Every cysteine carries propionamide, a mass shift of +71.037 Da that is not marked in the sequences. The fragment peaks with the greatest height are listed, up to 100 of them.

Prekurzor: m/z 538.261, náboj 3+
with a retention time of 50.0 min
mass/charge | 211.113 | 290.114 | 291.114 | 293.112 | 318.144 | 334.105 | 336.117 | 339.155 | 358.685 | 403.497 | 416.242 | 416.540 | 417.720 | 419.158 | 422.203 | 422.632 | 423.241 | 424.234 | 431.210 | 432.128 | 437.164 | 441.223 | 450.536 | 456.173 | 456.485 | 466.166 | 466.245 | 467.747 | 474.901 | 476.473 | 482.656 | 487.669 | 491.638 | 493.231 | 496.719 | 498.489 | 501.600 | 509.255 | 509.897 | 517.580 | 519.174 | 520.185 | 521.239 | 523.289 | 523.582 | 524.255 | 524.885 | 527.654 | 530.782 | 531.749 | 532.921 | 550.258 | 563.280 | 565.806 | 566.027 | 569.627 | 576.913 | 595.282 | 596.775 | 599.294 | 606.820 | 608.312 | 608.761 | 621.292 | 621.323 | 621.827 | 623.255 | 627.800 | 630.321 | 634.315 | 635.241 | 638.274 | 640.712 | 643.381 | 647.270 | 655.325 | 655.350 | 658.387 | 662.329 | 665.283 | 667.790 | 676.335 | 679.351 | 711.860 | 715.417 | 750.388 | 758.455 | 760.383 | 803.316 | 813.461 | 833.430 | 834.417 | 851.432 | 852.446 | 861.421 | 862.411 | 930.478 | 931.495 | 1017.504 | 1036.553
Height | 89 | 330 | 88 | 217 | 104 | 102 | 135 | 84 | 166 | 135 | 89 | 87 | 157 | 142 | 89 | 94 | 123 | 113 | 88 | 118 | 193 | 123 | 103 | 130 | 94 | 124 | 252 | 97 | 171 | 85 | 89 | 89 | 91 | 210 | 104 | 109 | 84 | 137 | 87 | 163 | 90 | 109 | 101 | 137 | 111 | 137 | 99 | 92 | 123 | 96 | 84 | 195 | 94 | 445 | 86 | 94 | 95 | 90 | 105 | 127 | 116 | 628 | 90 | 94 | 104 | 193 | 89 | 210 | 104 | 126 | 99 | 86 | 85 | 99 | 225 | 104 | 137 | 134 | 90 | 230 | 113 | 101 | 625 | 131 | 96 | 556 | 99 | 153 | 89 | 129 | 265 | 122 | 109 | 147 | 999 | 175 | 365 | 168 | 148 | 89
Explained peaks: y3 at 423.241, y5 at 608.312, y6 at 679.351, y7 at 750.388, y8 at 851.432, b3 at 336.117, b6 at 665.283, y6-NH3 at 662.329, y8-H2O at 833.430, y8-NH3 at 834.417, y9-H2O at 930.478, y10-H2O at 1017.504, y10-H2O++ at 509.255, y11-H2O++ at 565.806, y12-H2O++ at 630.321, y13-H2O++ at 711.860, b6-H2O at 647.270, YELS internal at 493.231
Call: N[Deamidated]GYELSPTAAANFTR (confidence 95%)
Modified residues: deamidation on N1
Molecular formula: C70H105N19O25
Monoisotopic mass: 1611.7529 Da
Matched intensity: 30%
Bonds covered: 7 of 14
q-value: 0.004
Neutral mass: 1611.761 Da

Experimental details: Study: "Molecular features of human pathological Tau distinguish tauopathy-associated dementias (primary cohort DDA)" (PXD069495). Organism of origin: Homo sapiens. Experimental condition: material: cerebral cortex; clinical group: Alzheimer disease; extract: sarkosyl-insoluble fraction. The proteins had been digested by trypsin. The experiment used timsTOF Pro as its mass spectrometer.